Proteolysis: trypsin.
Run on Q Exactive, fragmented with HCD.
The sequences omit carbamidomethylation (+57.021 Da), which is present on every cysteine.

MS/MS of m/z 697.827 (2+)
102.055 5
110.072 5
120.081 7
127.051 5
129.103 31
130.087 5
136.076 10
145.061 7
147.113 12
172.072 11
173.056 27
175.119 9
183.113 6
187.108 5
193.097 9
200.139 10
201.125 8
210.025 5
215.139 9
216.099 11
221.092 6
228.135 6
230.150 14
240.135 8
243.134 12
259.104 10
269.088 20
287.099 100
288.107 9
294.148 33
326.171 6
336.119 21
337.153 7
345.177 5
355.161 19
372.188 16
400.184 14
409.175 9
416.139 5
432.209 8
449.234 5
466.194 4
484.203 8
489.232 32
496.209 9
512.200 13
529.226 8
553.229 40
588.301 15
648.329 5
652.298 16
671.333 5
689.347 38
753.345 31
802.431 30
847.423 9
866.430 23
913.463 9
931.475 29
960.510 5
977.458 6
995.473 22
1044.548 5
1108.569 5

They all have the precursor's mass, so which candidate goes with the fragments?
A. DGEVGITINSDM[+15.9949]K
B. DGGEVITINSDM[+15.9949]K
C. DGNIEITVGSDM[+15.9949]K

C

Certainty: 99%
Fragment assignments: b(3) 287.099, y(5) 553.229, y(7)-CH4SO 689.347, y(2) 294.148, y(9)-H2O++ 489.232, y(7) 753.345, y(1)-H2O 129.103, y(8)-CH4SO 802.431, y(9)-CH4SO 931.475, b(2) 173.056, y(8) 866.430, y(9) 995.473, b(3)-H2O 269.088, y(6) 652.298, a(4) 372.188, y(6)-CH4SO 588.301, b(4) 400.184, y(2)-CH4SO 230.150, b(5)-NH3 512.200, internal IE 243.134, y(1) 147.113, internal GN 172.072, internal NI-CO 200.139, a(3) 259.104, y(3) 409.175, y(4) 496.209, internal IT 215.139, b(5) 529.226, y(4)-CH4SO 432.209, internal TV 201.125, a(2) 145.061, internal NI 228.135, y(9)-H2O 977.458, internal TV-H2O 183.113, y(1)-NH3 130.087, y(3)-CH4SO 345.177, immonium E 102.055